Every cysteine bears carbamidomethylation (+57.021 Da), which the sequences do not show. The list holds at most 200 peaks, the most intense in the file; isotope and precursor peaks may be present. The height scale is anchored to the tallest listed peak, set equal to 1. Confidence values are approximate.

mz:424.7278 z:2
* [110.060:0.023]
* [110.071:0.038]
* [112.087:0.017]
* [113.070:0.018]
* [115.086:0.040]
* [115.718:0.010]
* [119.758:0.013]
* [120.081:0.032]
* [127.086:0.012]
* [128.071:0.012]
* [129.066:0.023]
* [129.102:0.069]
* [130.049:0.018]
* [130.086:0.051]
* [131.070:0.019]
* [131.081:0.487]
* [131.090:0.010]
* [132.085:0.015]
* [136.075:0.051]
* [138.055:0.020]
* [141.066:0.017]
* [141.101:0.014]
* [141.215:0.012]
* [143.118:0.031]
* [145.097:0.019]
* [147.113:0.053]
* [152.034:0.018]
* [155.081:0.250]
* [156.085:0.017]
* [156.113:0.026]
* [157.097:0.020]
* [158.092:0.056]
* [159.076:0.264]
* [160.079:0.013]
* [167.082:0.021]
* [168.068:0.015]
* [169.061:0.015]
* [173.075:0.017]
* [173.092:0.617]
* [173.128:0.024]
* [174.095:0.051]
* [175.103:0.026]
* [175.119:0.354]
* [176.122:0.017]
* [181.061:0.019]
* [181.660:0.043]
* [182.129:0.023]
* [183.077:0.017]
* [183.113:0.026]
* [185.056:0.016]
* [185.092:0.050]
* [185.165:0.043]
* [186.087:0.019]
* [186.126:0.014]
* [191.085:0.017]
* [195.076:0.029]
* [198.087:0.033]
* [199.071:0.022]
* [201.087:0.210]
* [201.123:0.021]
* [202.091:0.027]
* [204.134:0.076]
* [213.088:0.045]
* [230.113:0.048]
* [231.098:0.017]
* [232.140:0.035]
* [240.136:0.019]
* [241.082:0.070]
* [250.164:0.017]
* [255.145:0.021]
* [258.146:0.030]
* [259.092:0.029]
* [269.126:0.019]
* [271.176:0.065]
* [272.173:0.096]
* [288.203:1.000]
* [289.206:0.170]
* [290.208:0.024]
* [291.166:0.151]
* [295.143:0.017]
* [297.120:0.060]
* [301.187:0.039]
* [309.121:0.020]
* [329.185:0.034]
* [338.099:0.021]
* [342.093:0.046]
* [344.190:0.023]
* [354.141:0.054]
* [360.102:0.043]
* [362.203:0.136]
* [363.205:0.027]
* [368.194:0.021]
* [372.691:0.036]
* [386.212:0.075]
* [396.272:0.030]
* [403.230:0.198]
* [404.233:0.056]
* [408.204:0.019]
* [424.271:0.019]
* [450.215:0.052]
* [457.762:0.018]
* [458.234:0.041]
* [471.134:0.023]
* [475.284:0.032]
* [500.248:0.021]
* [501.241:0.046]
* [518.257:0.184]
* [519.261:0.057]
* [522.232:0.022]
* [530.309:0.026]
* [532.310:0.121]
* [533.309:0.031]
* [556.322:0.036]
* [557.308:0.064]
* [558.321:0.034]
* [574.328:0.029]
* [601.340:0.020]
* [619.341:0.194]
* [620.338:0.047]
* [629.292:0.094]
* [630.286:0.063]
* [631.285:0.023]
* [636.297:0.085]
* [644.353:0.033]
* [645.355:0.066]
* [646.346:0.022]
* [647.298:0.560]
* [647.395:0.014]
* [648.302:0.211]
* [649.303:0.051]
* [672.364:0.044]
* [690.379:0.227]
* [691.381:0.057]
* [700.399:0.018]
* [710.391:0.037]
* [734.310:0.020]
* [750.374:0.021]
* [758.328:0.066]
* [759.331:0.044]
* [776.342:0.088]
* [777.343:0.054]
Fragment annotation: y_1-H2O (129.102); y_1-NH3 (130.086); a_2 (131.081); y_1-NH3 isotope (131.090); a_2 isotope (132.085); b_2-H2O (141.066); y_1 (147.113); b_2 (159.076); b_2 isotope (160.079); y_2 (204.134); b_3 (230.113); y_6-NH3++ (258.146); y_3 (291.166); y_4-H2O (344.190); y_4 (362.203); y_4 isotope (363.205); y_5 (475.284); y_6 (532.310); y_6 isotope (533.309); y_7 (619.341); y_7 isotope (620.338); y_8-H2O (672.364); y_8 (690.379); y_8 isotope (691.381)
Likeliest peptide: SAASGLASGK
Estimated probability: 0.99
Mods: none
Mass error: +1.3 ppm
Share of listed intensity explained: 23%
Bond coverage: 8 of 9
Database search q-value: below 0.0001
Measured neutral mass: 847.441 Da
Stretches of unproven order: S1-A2
Looks chimeric with: AEEDDLR, charge 2, m/z 424.19; its peaks: y_1 (175.119); b_2 (201.087); y_2 (288.203); y_3 (403.230); y_4 (518.257); y_5 (647.298); y_6 (776.342)

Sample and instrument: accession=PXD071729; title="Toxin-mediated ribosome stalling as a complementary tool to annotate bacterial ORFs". This one is from Mycobacterium tuberculosis H37Rv. Protein digestion was performed with trypsin. Analysis was carried out on Orbitrap Eclipse.